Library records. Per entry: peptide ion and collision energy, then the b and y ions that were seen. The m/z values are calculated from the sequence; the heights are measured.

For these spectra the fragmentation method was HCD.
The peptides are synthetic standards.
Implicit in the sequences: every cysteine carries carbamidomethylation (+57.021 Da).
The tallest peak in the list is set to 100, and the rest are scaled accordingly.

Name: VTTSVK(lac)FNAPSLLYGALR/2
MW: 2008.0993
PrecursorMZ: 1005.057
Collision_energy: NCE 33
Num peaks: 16
175.12 17 y1
201.12 13 b2
288.20 6 y2
389.20 8 b4
416.26 13 y4
488.27 7 b5
579.32 14 y5
688.39 4 b6
692.41 8 y6
989.58 100 y9
1060.61 39 y10
1174.66 78 y11
1321.73 85 y12
1521.84 71 y13
1620.91 8 y14
1707.94 5 y15

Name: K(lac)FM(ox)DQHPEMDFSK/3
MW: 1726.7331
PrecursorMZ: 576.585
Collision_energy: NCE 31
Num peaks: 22
147.11 82 y1
234.14 43 y2
248.12 6 b3++
348.19 37 b2
381.21 42 y3
427.19 32 y7++
495.23 25 b3
495.72 9 y8++
551.24 61 b8++
559.75 1 y9++
610.25 19 b4
617.26 11 y10++
627.28 23 y5
674.27 13 b10++
690.78 58 y11++
747.81 14 b11++
756.32 34 y6
764.32 52 y12++
853.38 100 y7
875.37 5 b6
972.42 6 b7
1233.52 18 y10

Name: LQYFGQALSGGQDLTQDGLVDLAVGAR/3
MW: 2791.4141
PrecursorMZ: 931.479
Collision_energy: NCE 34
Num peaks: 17
175.12 100 y1
242.15 73 b2
246.16 21 y2
303.18 53 y3
402.25 27 y4
405.21 26 b3
473.28 33 y5
586.37 82 y6
609.30 11 b5
701.39 92 y7
737.36 31 b6
800.46 92 y8
921.48 18 b8
970.57 79 y10
1085.59 66 y11
1213.65 41 y12
1314.70 37 y13

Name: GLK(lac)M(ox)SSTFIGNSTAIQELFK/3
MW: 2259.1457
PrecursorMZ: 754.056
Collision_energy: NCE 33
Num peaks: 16
147.11 51 y1
171.11 24 b2
294.18 31 y2
371.23 49 b3
407.27 15 y3
518.26 12 b4
536.31 28 y4
664.37 44 y5
742.36 41 b14++
777.45 62 y6
848.49 66 y7
949.54 41 y8
1036.57 36 y9
1045.53 15 y18++
1150.61 21 y10
1207.63 100 y11

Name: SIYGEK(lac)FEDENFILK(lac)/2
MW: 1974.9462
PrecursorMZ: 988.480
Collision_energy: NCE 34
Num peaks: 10
201.12 98 b2
364.19 14 b3
421.21 14 b4
550.25 30 b5
835.46 29 y6
950.48 32 y7
1079.53 60 y8
1226.59 100 y9
1426.71 36 y10
1612.77 22 y12